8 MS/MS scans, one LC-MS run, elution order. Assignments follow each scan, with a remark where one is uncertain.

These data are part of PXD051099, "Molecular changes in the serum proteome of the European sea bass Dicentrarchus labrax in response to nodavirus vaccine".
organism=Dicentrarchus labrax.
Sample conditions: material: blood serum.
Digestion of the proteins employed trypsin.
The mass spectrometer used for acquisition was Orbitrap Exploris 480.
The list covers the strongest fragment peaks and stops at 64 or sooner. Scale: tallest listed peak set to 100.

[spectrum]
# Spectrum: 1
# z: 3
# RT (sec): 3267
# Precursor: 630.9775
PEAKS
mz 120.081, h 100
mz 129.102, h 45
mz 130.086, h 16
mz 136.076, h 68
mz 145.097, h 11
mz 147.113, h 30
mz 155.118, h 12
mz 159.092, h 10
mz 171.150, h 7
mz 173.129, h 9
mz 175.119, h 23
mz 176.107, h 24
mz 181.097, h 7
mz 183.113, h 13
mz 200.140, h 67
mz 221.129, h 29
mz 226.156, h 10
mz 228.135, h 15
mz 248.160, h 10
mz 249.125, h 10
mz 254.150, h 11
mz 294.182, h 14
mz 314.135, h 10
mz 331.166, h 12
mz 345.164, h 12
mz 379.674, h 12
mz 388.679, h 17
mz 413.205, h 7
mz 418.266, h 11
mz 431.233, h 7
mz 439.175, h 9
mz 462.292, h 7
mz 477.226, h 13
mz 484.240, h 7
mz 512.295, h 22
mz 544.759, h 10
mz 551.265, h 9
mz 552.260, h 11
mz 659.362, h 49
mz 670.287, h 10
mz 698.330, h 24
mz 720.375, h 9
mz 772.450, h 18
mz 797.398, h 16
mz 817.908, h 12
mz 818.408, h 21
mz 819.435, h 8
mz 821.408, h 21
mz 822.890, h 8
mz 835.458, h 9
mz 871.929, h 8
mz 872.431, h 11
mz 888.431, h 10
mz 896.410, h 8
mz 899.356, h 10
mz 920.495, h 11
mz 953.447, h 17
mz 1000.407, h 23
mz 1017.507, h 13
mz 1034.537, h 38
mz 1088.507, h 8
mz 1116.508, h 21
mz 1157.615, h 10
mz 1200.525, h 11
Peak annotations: 147.113: y1 +K, 294.182: y2 +F, 431.233: y3 +H, 835.458: y7, 720.375: y13 2+, 821.408: y15 2+ +SD, 871.929: y16 2+ +T, 249.125: b2 +FT, 129.102: y1-H2O, 130.086: y1-NH3, 818.408: y7-NH3, 221.129: a2, 120.081: imm(F), 872.431: y16 2+ iso1
Rank 1: FTSDGFGTNKGFSLHFK with an M+1 precursor - probable, 90%
Calculated monoisotopic mass: 1888.9108 Da
Matched intensity: 29%
Cleavages seen: 7 of 16
Precursor neutral mass: 1889.911 Da (M+1 peak)

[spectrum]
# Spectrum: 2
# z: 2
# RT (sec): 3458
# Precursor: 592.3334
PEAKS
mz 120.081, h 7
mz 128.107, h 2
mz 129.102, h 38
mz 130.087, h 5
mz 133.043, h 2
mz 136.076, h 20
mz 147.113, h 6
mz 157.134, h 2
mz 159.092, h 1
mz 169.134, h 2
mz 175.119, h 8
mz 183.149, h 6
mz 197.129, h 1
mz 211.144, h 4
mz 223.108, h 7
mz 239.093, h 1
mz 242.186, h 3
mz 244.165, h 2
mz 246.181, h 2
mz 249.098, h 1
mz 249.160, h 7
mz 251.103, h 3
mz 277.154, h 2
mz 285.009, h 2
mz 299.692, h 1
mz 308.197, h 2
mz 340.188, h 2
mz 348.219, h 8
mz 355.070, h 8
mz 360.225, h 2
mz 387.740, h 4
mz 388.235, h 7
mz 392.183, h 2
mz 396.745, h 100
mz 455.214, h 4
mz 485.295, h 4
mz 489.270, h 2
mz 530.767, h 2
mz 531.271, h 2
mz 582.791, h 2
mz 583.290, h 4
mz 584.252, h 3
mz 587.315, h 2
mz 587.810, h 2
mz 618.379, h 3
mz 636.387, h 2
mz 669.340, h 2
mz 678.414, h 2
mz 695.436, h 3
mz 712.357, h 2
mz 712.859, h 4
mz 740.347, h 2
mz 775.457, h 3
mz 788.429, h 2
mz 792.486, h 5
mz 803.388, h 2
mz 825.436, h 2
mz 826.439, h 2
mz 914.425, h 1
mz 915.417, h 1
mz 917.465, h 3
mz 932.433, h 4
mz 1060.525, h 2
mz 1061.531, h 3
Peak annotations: 175.119: y1 +R, 485.295: y4 +PGR, 299.692: y5 2+ +L, 695.436: y6 +P, 348.219: y6 2+, 792.486: y7 +P, 396.745: y7 2+, 277.154: b2 +YI, 392.183: b3 +D, 775.457: y7-NH3, 249.160: a2, 183.149: internal PL-CO, 211.144: internal PL, 308.197: internal PPL, 136.076: imm(Y)
Rank 1: YIDPPLPGRR - confident, 99%
Calculated monoisotopic mass: 1182.6509 Da
Matched intensity: 50%
Cleavages seen: 6 of 9
Precursor neutral mass: 1182.652 Da

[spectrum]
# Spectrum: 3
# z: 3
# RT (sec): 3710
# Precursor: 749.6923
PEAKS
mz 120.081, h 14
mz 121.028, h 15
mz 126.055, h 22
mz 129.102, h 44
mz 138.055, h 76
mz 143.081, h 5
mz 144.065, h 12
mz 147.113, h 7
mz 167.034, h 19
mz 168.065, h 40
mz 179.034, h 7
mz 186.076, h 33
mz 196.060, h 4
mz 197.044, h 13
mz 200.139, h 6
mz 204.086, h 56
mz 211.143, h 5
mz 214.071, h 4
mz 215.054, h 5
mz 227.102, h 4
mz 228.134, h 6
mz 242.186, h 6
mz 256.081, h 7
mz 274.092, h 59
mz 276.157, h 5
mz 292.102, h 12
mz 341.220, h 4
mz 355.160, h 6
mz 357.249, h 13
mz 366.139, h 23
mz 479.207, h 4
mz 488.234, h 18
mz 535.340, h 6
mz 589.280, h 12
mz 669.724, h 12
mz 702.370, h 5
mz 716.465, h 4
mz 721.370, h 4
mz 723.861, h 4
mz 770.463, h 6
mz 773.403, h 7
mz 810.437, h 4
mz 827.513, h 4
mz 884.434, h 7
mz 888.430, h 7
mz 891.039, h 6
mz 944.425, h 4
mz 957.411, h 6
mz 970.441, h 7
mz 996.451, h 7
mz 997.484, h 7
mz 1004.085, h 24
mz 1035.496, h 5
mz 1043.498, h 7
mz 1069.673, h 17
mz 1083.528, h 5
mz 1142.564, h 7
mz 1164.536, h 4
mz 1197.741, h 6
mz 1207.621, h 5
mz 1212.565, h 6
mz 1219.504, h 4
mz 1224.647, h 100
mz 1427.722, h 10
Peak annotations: 147.113: y1 +K, 276.157: y2 +E, 488.234: y4 +PD, 589.280: y5 +T, 702.370: y6 +I, 773.403: y7 +A, 888.430: y8 +D, 1035.496: y9 +F, 1164.536: y10 +E, 996.451: y17 2+, 143.081: b2 +AA, 970.441: b9, 1083.528: b10 +I, 1212.565: b11 +E, 129.102: y1-H2O, 120.081: imm(F)
Rank 1: AALPDRC(cam)EGIEFDAITPDEK - probable, 90%
Calculated monoisotopic mass: 2246.0525 Da
Matched intensity: 18%
Cleavages seen: 12 of 19
Precursor neutral mass: 2246.055 Da

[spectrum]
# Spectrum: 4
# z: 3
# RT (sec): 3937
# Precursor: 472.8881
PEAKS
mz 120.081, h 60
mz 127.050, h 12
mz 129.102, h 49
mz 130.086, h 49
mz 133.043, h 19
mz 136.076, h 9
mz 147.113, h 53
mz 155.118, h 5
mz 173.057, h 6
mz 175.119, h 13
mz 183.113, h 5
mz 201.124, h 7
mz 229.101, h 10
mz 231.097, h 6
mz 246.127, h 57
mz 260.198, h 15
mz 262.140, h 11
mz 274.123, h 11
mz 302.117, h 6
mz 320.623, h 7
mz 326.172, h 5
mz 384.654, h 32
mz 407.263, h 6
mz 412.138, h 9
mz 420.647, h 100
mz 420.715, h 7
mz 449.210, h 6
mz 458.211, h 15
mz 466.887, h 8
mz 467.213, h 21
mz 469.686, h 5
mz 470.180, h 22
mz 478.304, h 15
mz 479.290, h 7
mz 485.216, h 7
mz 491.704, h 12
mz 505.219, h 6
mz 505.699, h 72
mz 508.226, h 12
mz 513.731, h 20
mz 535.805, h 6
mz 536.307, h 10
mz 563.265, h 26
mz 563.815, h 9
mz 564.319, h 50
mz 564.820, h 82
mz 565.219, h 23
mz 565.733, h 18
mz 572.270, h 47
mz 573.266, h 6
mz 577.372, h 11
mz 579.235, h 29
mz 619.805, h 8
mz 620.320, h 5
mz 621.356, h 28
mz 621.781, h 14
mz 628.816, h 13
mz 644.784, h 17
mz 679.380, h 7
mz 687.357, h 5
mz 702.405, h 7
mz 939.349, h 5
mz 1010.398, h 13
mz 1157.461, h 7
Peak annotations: 147.113: y1 +K, 260.198: y2 +I, 407.263: y3 +F, 478.304: y4 +A, 577.372: y5 +V, 572.270: y11 2+, 628.816: y12 2+ +L, 274.123: b2 +C(cam)L, 939.349: b9, 1010.398: b10 +A, 1157.461: b11 +F, 129.102: y1-H2O, 130.086: y1-NH3, 513.731: y10-H2O 2+, 563.265: y11-H2O 2+, 619.805: y12-H2O 2+, 133.043: a1, 246.127: a2, 466.887: precursor-H2O 3+, 467.213: precursor-NH3 3+, 120.081: imm(F)
Rank 1: C(cam)LVEGAGDVAFIK with a calcium ion in place of two protons (+37.947 Da); the site is not settled - probable, 90%
Precursor neutral mass: 1415.642 Da

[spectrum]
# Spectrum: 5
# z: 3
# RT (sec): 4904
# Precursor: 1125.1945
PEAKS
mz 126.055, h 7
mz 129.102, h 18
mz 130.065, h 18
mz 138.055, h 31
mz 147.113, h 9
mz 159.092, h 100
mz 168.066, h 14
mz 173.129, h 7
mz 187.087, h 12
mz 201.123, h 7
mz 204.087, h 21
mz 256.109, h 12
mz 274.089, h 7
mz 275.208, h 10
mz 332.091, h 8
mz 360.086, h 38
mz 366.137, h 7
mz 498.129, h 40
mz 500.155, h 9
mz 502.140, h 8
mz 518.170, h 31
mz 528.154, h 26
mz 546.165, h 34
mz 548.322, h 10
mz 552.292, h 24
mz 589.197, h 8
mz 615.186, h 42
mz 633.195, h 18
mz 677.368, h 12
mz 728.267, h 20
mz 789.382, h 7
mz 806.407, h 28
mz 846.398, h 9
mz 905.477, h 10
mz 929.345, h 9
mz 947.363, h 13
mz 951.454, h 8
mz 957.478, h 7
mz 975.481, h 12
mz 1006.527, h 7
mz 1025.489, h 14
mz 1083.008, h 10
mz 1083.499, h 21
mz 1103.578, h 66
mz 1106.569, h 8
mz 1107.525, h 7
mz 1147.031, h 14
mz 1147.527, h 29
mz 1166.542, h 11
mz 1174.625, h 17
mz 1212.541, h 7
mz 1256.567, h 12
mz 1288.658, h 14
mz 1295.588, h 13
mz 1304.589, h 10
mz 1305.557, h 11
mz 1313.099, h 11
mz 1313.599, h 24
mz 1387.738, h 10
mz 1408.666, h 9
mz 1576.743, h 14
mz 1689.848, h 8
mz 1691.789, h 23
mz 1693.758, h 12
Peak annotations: 951.454: y9, 1166.542: y11 +NT, 1295.588: y12 +E, 1408.666: y13 +L, 1689.848: y16 +PLA
Rank 1: MNKDGM(ox)TTSGTNTLQSPLALENTFDAGLDASR with an M+1 precursor - unlikely, 35%; else M(ox)NKDGMTTSGTNTLQSPLALENTFDAGLDASR with an M+1 precursor - unlikely, 25%
Positional isomers that this scan does not fully resolve.
Precursor neutral mass: 3372.562 Da (M+1 peak)

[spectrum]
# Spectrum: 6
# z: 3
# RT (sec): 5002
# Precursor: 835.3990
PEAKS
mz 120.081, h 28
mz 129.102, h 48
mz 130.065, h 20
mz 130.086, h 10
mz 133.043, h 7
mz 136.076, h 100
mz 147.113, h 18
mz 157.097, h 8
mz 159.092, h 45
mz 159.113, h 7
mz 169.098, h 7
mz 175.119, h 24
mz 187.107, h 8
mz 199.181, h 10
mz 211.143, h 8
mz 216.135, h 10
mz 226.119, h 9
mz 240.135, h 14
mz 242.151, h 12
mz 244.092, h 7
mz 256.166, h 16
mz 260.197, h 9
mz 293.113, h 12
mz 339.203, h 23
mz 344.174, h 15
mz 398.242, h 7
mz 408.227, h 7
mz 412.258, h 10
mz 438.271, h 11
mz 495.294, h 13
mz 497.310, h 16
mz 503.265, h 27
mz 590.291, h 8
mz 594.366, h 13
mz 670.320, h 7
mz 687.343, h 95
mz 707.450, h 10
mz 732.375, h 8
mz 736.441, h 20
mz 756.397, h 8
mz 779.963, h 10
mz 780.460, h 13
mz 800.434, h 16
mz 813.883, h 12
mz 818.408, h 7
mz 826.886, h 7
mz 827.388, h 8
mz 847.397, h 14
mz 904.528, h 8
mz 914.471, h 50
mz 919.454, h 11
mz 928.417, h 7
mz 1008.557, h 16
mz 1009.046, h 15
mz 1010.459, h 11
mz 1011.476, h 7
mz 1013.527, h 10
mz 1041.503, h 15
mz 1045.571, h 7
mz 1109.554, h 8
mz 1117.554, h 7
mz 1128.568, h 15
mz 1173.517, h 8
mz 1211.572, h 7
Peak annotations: 175.119: y1 +R, 503.265: y4 +QAE, 590.291: y5 +S, 687.343: y6 +P, 344.174: y6 2+, 800.434: y7 +L, 914.471: y8 +N, 1013.527: y9 +V, 1128.568: y10 +D, 216.135: b2 +SK, 928.417: b7, 1041.503: b8 +L, 670.320: y6-NH3, 211.143: internal LP, 293.113: internal YE, 120.081: imm(F), 136.076: imm(Y), 159.092: imm(W)
Rank 1: SKFYESWLWM(ox)DVNLPSQAER with an M+2 precursor - likely, 75%; else SKFYESWLW(ox)MDVNLPSQAER with an M+2 precursor - unlikely, 25%
Positional isomers that this scan does not fully resolve.
Precursor neutral mass: 2503.175 Da (M+2 peak)

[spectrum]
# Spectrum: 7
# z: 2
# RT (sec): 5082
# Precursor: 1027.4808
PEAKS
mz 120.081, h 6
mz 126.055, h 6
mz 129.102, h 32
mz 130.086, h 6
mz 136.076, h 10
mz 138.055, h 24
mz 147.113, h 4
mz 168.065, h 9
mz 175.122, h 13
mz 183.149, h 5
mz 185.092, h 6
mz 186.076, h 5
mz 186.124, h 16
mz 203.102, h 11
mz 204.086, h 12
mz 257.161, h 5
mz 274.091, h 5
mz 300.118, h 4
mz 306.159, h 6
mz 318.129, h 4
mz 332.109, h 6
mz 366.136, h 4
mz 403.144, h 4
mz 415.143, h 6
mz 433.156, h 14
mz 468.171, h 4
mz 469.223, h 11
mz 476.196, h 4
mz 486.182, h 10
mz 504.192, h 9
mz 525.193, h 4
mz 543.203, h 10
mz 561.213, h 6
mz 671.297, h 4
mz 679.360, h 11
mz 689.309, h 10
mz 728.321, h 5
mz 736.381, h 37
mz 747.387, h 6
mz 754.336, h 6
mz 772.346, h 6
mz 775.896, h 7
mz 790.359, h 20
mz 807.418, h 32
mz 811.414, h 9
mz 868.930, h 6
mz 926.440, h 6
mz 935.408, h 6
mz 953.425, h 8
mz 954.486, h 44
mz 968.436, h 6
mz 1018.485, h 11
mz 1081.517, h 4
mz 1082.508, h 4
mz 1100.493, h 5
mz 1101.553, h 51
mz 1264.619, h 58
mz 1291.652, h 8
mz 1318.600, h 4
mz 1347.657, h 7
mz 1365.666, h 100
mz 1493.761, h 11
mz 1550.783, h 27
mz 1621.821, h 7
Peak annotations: 175.122: y1 +R, 306.159: y2 +M, 469.223: y3 +Y, 679.360: y5 +PI, 736.381: y6 +G, 807.418: y7 +A, 954.486: y8 +F, 1101.553: y9 +F, 1264.619: y10 +Y, 1365.666: y11 +T, 1493.761: y12 +K, 747.387: y12 2+, 1550.783: y13 +G, 775.896: y13 2+, 1621.821: y14 +A, 811.414: y14 2+, 868.930: y15 2+ +D, 926.440: y16 2+ +D, 203.102: b2 +TT, 318.129: b3 +D, 433.156: b4 +D, 504.192: b5 +A, 561.213: b6 +G, 689.309: b7 +K, 790.359: b8 +T, 953.425: b9 +Y, 1100.493: b10 +F, 1318.600: b12 +FA, 1347.657: y11-H2O, 185.092: b2-H2O, 300.118: b3-H2O, 415.143: b4-H2O, 486.182: b5-H2O, 543.203: b6-H2O, 671.297: b7-H2O, 772.346: b8-H2O, 935.408: b9-H2O, 728.321: b14-NH3 2+, 476.196: a5, 1018.485: precursor-H2O 2+, 186.124: internal GK, 257.161: internal AGK, 332.109: internal TDD, 403.144: internal TDDA, 120.081: imm(F), 136.076: imm(Y)
Rank 1: TTDDAGKTYFFAGPIYMR - probable, 90%
Calculated monoisotopic mass: 2052.9615 Da
Matched intensity: 82%
Cleavages seen: 15 of 17
Precursor neutral mass: 2052.947 Da

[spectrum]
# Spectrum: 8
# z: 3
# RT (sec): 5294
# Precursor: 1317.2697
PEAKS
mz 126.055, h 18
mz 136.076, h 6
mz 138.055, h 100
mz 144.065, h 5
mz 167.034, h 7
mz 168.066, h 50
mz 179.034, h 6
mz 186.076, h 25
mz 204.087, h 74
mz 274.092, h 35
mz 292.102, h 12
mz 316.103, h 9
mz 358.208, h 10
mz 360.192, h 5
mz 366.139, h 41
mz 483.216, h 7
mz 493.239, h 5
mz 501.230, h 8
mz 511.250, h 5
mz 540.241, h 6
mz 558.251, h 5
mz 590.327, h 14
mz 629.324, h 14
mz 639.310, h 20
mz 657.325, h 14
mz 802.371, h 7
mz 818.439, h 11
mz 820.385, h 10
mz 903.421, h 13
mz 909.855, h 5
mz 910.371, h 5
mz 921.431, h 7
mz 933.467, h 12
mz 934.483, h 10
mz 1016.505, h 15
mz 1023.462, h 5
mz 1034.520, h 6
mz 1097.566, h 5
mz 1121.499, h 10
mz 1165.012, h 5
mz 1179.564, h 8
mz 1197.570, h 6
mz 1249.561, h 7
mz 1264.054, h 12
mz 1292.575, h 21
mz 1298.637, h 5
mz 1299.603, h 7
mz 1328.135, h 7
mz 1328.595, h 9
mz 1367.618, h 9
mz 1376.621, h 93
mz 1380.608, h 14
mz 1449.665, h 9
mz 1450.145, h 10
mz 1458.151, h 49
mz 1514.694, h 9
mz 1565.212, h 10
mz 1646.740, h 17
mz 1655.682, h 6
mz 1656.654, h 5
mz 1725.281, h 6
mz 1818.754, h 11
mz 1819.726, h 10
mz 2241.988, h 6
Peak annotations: 590.327: y5, 818.439: y7 +ID, 933.467: y8 +D, 1249.561: y11 +SND, 1380.608: y12 +M, 1655.682: y14 +C(cam)D, 1818.754: y15 +Y, 909.855: y15 2+, 2241.988: y19, 1121.499: y19 2+, 1165.012: y20 2+ +S, 1264.054: y22 2+ +PT, 1292.575: y23 2+ +G, 1376.621: y25 2+ +PA, 1458.151: y26 2+ +Y, 1514.694: y27 2+ +I, 1565.212: y28 2+ +T, 1646.740: y29 2+ +Y, 501.230: b6, 558.251: b7 +G, 657.325: b8 +V, 820.385: b9 +Y, 921.431: b10 +T, 1034.520: b11 +I, 1197.570: b12 +Y, 1367.618: y25-H2O 2+, 483.216: b6-H2O, 540.241: b7-H2O, 639.310: b8-H2O, 802.371: b9-H2O, 903.421: b10-H2O, 1016.505: b11-H2O, 1179.564: b12-H2O, 629.324: a8, 511.250: internal PAGPTS, 136.076: imm(Y)
Rank 1: AGSGLDGVYTIYPAGPTSPVQVYC(cam)DMSNDDIDRSAEK with an M+1 precursor - confident, 99%
Calculated monoisotopic mass: 3947.7830 Da
Matched intensity: 49%
Cleavages seen: 18 of 36
Precursor neutral mass: 3948.787 Da (M+1 peak)